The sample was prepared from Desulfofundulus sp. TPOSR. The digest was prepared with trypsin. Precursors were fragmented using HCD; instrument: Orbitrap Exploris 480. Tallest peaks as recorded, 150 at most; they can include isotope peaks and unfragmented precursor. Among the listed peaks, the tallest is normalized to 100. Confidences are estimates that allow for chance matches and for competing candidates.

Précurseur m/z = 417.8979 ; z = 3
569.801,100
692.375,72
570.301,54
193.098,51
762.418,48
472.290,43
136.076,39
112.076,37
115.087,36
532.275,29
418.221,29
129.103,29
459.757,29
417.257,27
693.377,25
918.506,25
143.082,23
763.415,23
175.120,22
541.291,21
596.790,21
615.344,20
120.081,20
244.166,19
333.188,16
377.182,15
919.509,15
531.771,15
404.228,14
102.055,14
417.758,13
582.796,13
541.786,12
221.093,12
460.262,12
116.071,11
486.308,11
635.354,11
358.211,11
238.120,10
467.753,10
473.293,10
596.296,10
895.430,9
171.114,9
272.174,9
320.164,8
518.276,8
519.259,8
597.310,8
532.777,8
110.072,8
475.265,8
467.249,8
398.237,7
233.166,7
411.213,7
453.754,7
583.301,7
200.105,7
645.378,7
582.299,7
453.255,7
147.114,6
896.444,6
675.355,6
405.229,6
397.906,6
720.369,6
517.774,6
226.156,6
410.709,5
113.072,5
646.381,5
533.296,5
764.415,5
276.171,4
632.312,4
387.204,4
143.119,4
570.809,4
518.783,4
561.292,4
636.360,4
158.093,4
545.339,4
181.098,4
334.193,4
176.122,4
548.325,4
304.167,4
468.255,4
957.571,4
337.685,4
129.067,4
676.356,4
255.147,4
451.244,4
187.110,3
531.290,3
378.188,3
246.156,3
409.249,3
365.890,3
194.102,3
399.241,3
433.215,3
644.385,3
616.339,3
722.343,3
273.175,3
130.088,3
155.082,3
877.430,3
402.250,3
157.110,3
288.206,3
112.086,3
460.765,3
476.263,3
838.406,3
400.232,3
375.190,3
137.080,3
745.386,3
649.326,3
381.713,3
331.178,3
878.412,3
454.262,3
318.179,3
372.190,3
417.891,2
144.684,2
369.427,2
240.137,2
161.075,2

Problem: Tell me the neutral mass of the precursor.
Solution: It comes to 1250.672 Da, via (m/z − 1.00728) × 3.

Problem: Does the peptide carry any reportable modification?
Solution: Modified: yes (formylation on K4).

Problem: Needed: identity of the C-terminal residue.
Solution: Lysine [K].

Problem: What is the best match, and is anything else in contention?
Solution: LGYK(+27.99)FEKNPK (probable, 90%)

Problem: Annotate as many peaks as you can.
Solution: 147.114 -> y1 +K, 244.166 -> y2 +P, 358.211 -> y3 +N, 486.308 -> y4 +K, 615.344 -> y5 +E, 762.418 -> y6 +F, 381.713 -> y6^2, 918.506 -> y7 +K(+27.99), 459.757 -> y7^2, 541.291 -> y8^2 +Y, 569.801 -> y9^2 +G, 171.114 -> b2 +LG, 129.103 -> y1-H2O, 130.088 -> y1-NH3, 226.156 -> y2-H2O, 745.386 -> y6-NH3, 451.244 -> y7-NH3^2, 561.292 -> y9-NH3^2, 143.119 -> a2, 372.190 -> int(EKN), 377.182 -> int(GYK(+27.99)), 519.259 -> int(FEKN), 102.055 -> immonium E, 120.081 -> immonium F, 136.076 -> immonium Y, 137.080 -> immonium Y+i, 378.188 -> int(GYK(+27.99))+i, 460.262 -> y7^2+i, 460.765 -> y7^2+2i, 570.301 -> y9^2+i, 763.415 -> y6+i, 764.415 -> y6+2i, 919.509 -> y7+i

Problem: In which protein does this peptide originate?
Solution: 2-oxoglutarate ferredoxin oxidoreductase subunit gamma (SAMN02745219_02102, A0A1M6HU81, Desulfofundulus thermosubterraneus), residues 159 to 168.